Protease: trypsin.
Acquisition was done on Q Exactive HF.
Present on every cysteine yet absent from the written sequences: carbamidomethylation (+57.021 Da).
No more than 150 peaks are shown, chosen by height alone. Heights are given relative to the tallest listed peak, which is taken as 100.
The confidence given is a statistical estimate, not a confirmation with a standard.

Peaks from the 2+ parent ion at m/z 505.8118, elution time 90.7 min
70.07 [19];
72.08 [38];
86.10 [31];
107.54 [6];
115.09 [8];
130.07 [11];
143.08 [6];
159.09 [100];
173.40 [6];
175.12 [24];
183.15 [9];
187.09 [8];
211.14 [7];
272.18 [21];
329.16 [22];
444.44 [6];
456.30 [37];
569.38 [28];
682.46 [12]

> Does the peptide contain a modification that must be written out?
No modifications to list.

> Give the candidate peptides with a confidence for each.
  AAWLLPIAR - 99%

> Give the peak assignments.
70.07 immonium P
86.10 immonium L/I
115.09 a2
143.08 b2
159.09 immonium W
175.12 y1
183.15 internal-LP-CO
211.14 internal-LP
329.16 b3
456.30 y4
569.38 y5
682.46 y6